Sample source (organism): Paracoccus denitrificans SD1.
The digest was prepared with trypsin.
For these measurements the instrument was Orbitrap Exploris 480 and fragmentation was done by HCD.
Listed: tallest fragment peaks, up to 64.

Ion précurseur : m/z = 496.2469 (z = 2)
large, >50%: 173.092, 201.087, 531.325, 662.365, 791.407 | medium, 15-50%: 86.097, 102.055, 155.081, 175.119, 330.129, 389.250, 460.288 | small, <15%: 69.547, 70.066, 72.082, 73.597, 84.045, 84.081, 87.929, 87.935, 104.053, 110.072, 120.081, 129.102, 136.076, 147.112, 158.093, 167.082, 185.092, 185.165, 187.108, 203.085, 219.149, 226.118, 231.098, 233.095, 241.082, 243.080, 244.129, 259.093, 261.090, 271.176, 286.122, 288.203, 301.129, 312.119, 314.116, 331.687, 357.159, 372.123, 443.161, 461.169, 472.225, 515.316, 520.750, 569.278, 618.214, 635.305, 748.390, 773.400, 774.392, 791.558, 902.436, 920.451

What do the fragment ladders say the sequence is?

The precursor m/z of 496.2469 at charge 2+ translates to a neutral mass of 990.479 Da.

y series from the C-terminal end, starting value H2O + H+ (19.018):
y1 175.119: +156.101 = R
y2 288.203: +113.084 = L/I
y3 389.250: +101.047 = T
y4 460.288: +71.038 = A
y5 531.325: +71.037 = A
y6 662.365: +131.040 = M
y7 791.407: +129.042 = E
y8 920.451: +129.044 = E
From the final y ion to the full peptide (MH+): 71.04 = A

b series (read from the N-terminus; start 1.007, a proton):
b2 201.087: +200.080 = maybe A + E, or C + P; order not shown
b3 330.129: +129.042 = E
b4 461.169: +131.040 = M

The spectrum is assigned to AEEMAATLR, calculated mass 990.480 Da. Telling L from I takes more than these masses.

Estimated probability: 0.99
Peak annotations: 84.05 -> imm. E-H2O; 86.10 -> imm. L/I; 102.06 -> imm. E; 104.05 -> imm. M; 158.09 -> y1-NH3+; 173.09 -> a2+; 175.12 -> y1+; 201.09 -> b2+; 203.09 -> internal-MA; 226.12 -> internal-AAT-H2O; 231.10 -> internal-EE-CO; 233.10 -> internal-EM-CO; 241.08 -> internal-EE-H2O; 243.08 -> internal-EM-H2O; 244.13 -> internal-AAT; 259.09 -> internal-EE; 261.09 -> internal-EM; 271.18 -> y2-NH3+; 288.20 -> y2+; 312.12 -> b3-H2O+; 330.13 -> b3+; 331.69 -> y6++; 389.25 -> y3+; 443.16 -> b4-H2O+; 460.29 -> y4+; 461.17 -> b4+; 531.33 -> y5+; 662.37 -> y6+; 773.40 -> y7-H2O+; 791.41 -> y7+; 902.44 -> y8-H2O+; 920.45 -> y8+